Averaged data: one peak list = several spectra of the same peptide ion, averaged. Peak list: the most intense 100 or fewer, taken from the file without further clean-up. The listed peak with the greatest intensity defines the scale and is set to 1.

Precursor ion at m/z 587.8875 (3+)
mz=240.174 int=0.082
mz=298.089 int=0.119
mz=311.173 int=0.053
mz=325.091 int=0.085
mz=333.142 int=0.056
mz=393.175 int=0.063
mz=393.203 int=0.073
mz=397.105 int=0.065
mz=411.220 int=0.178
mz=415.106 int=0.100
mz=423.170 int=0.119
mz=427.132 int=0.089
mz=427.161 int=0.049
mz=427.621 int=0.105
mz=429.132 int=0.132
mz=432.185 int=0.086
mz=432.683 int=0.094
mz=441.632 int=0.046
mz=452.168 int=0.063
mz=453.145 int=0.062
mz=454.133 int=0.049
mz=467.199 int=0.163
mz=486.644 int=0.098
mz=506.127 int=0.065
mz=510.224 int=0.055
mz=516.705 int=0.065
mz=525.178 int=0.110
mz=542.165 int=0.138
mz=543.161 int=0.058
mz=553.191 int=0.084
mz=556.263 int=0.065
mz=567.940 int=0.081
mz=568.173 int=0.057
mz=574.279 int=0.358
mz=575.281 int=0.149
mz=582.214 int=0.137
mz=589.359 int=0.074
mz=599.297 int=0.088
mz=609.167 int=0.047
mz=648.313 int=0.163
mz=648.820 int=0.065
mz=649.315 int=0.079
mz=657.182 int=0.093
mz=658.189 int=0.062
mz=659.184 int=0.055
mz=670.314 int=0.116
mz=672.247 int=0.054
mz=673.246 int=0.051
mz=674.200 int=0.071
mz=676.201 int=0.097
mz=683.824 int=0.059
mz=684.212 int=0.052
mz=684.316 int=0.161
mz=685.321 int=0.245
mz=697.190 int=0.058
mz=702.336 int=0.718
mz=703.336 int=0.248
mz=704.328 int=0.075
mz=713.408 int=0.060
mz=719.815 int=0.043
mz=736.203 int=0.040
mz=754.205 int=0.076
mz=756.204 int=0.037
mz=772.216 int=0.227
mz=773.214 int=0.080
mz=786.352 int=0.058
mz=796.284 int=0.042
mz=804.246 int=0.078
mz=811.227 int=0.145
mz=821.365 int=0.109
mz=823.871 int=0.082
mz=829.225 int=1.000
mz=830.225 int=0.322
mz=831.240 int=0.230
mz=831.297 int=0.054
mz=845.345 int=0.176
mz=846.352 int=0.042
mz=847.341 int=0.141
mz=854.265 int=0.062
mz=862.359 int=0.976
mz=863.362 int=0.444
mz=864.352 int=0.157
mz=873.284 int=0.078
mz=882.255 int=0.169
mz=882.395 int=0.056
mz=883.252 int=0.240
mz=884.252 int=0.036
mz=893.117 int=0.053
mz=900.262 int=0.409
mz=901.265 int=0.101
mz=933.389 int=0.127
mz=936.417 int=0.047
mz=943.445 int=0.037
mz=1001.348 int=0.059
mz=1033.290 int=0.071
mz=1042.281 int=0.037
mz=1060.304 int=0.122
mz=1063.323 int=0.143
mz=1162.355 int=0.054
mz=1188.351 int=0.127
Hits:
- C(cam)HEDDDGAC(cam)QYTYK [firm, 98%]
PTMs: carbamidomethylation on C1 and carbamidomethylation on C9
Molecular formula: C71H100N20O29S2
Calculated mass: 1760.6406 Da
Residues whose order the peaks leave open: C1-H2, T12-K14
Interpreted peaks:
y3	411.220
y4	574.279
y5	702.336
y6	862.359
y7	933.389
y7^2	467.199
b2	298.089
b3	427.132
b4	542.165
b5	657.182
b6	772.216
b7	829.225
b7^2	415.106
b8	900.262
b9	1060.304
b10	1188.351
b11^2	676.201
y3-H2O	393.203
y4-H2O	556.263
y5-H2O	684.316
y5-NH3	685.321
y6-NH3	845.345
y6-NH3^2	423.170
b6-H2O	754.205
b7-H2O	811.227
b8-H2O	882.255
b8-H2O^2	441.632
b9-H2O	1042.281
precursor-NH3^3	582.214
internal QYT	393.175
internal C(cam)QYT	553.191
b4 13C	543.161
y4 13C	575.281
b5 13C	658.189
y5 13C	703.336
y5 13C2	704.328
b6 13C	773.214
b7 13C	830.225
b7 13C2	831.240
y6-NH3 13C	846.352
y6 13C	863.362
y6 13C2	864.352
b8 13C	901.265

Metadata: Species: Zea mays. Fragmentation by CID.